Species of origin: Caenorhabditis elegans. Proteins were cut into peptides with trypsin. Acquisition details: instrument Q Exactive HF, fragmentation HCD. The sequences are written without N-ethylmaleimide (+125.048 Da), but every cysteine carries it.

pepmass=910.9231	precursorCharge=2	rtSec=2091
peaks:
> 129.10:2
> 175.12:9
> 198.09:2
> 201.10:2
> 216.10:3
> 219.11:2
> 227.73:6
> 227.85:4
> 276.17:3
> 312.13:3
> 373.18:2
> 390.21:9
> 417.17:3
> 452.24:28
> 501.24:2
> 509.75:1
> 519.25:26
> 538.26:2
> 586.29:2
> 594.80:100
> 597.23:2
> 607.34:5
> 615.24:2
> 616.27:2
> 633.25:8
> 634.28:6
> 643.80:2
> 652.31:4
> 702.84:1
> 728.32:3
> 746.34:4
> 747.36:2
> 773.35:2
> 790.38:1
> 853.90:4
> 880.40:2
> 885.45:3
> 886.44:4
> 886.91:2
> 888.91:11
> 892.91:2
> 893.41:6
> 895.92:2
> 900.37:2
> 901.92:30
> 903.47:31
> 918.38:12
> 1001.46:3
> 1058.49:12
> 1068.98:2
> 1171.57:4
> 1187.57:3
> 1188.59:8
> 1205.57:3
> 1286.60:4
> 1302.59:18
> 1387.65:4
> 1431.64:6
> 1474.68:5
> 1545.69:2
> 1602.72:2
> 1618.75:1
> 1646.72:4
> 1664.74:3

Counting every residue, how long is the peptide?
17 residues long.

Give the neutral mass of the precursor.
1819.832 Da, the result of (m/z minus 1.00728) times 2.

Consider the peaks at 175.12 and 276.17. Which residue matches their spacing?
The interval measures 101.05 and matches threonine (T), residue mass 101.05.

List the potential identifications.
GGSQSTDLGDLRDENTR
Reliability: firm

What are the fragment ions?
y_1+ (175.12), y_2+ (276.17), y_3+ (390.21), y_4+ (519.25), y_5+ (634.28), y_6+ (790.38), y_7+ (903.47), y_8++ (509.75), y_9++ (538.26), y_10+ (1188.59), y_10++ (594.80), y_11++ (652.31), y_12++ (702.84), y_15++ (853.90), b_5+ (417.17), b_7+ (633.25), b_8+ (746.34), b_10+ (918.38), b_12+ (1187.57), b_13+ (1302.59), b_14+ (1431.64), b_15+ (1545.69), b_16+ (1646.72), y_3-NH3+ (373.18), y_4-H2O+ (501.24), y_5-H2O+ (616.27), y_7-H2O+ (885.45), y_7-NH3+ (886.44), y_8-NH3+ (1001.46), y_9-NH3+ (1058.49), y_10-NH3+ (1171.57), y_10-NH3++ (586.29), y_11-NH3+ (1286.60), y_11-NH3++ (643.80), y_12-NH3+ (1387.65), y_13-NH3+ (1474.68), y_14-NH3+ (1602.72), b_4-H2O+ (312.13), b_7-H2O+ (615.24), b_8-H2O+ (728.32), b_10-H2O+ (900.37), precursor-H2O++ (901.92), int. SQ-H2O (198.09), int. SQ (216.10)